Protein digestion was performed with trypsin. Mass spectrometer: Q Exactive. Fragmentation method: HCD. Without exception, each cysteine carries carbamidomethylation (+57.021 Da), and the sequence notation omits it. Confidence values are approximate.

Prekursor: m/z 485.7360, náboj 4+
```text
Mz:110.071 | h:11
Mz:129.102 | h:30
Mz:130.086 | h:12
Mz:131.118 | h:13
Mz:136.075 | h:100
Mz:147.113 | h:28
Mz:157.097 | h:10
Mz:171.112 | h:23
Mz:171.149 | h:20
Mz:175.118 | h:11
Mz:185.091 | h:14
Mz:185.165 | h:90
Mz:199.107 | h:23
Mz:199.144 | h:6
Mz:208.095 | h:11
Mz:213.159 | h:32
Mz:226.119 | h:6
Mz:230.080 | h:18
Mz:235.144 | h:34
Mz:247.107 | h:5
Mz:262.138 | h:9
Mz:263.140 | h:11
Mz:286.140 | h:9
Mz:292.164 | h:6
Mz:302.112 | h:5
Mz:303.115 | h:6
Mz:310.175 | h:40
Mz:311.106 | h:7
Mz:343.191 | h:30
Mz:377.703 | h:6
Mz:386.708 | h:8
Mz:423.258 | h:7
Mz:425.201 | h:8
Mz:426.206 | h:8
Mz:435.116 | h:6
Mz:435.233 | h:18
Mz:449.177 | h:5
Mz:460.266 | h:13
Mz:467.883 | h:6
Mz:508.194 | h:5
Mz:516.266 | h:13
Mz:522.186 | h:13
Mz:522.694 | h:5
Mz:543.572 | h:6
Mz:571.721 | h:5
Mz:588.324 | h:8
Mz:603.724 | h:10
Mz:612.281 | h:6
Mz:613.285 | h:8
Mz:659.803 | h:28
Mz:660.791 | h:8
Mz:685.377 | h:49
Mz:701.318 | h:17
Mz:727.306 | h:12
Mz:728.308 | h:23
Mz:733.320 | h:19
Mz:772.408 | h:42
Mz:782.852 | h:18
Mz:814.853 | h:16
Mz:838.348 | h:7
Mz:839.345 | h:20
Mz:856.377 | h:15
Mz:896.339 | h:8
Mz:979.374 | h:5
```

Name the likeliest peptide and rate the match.
LVVYM(+15.99)GDDERGEHIYK
ID confidence: 99%
Next best: none found

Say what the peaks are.
y1	147.113
y2	310.175
y3	423.258
y8++	516.266
y11++	659.803
y12++	733.320
y13++	814.853
y13+++	543.572
b2	213.159
y1-H2O	129.102
y1-NH3	130.086
y2-H2O	292.164
y12-CH4SO++	701.318
y13-CH4SO++	782.852
a2	185.165
int M(+15.99)GDD	435.116
imm. H	110.071
imm. Y	136.075

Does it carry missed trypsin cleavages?
1 found, after R10.

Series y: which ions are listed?
y1, y2, y3, y8, y11, y12 and y13.

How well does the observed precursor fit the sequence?
A theoretical m/z of 485.7359 puts the error at +0.2 ppm.

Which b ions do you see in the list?
b2.